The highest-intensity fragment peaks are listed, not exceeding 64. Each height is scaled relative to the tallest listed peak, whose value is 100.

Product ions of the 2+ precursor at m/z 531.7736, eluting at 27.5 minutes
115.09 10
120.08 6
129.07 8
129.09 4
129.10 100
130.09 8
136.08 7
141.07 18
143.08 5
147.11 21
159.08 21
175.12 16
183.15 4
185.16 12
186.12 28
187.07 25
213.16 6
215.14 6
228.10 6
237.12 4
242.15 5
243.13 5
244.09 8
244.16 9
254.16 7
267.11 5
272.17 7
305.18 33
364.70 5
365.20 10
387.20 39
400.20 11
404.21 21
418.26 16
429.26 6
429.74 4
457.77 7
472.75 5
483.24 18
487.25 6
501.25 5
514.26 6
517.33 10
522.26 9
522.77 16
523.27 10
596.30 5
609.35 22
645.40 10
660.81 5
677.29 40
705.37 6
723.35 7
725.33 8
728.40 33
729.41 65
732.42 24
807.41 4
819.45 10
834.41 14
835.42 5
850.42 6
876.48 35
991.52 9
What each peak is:
  129.10 y1-H2O
  130.09 y1-NH3
  147.11 y1
  159.08 a2
  187.07 b2
  244.09 b3
  305.18 y3
  418.26 y4
  429.74 y9-H2O^2+
  487.25 y10-H2O^2+
  517.33 y5
  522.77 precursor-H2O^2+
  523.27 precursor-NH3^2+
  732.42 y7
  819.45 y8
  876.48 y9
Candidate peptides:
- ADGSSQVIGTK (0.99)
Modified residues: none
Elemental formula: C43H75N13O18
Theoretical neutral mass: 1061.5353 Da
Precursor mass error: -2.5 ppm
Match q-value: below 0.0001
Order not fixed by the main ion series: A1-D2, S5-Q6, G9-T10

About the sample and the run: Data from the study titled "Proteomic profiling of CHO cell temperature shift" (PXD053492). The sample derives from Cricetulus griseus. Sample conditions: strain: CHO-K1 (monoclonal antibody producing); material: cells; medium: SFM-II; treatment: temperature shift to 31 °C. The protein sample was treated with trypsin for digestion. How were the spectra acquired? On Orbitrap Eclipse, using HCD.